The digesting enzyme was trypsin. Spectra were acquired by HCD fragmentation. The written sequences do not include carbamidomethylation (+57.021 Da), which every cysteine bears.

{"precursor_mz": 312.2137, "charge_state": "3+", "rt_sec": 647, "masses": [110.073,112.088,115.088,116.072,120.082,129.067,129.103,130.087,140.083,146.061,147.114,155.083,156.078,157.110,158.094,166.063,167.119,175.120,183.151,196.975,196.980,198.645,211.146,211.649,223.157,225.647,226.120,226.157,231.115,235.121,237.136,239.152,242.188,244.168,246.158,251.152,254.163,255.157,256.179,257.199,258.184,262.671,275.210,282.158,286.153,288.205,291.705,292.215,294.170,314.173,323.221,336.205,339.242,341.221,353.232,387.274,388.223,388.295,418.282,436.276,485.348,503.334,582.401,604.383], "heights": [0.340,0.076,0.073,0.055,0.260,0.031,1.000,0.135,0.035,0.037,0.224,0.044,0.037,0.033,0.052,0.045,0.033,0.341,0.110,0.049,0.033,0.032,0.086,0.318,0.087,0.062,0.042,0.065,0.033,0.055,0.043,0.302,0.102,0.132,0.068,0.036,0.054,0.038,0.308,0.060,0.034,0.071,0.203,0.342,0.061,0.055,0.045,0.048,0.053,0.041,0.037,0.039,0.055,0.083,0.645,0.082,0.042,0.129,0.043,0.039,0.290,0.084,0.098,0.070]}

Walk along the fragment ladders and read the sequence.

The precursor at m/z 312.2137 with charge 3+ has a neutral mass of 933.619 Da.

The y ladder begins at 19.018 (water plus a proton) and is read from the C-terminus:
y1 147.114: +128.096 = K
y2 275.210: +128.096 = K
y3 388.295: +113.085 = L/I
y4 485.348: +97.053 = P
y5 582.401: +97.053 = P
Beyond the last y ion, up to the whole peptide (MH+): 352.23 = a stretch of undetermined residues

b ions: N-terminus first, starting mass one proton (1.007):
b2 256.179: +255.172 = possibly R + V
b3 353.232: +97.053 = P

The steps fix [gap 255.172]PPPLKK, where a mass stands for residues that they leave open. Each L may be isoleucine.

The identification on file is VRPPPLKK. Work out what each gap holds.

255.172 = VR (calculated 255.170)
Its calculated mass is 933.612 Da, and the precursor gives 933.619.

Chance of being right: 99%
Peak annotations:
147.114: y1
275.210: y2
388.295: y3
485.348: y4
582.401: y5
291.705: y5++
418.282: y7++
256.179: b2
353.232: b3
225.647: b4++
129.103: y1-H2O
130.087: y1-NH3
257.199: y2-H2O
258.184: y2-NH3
239.152: b2-NH3
120.082: b2-NH3++
336.205: b3-NH3
339.242: int(PLK)
112.088: immonium R-NH3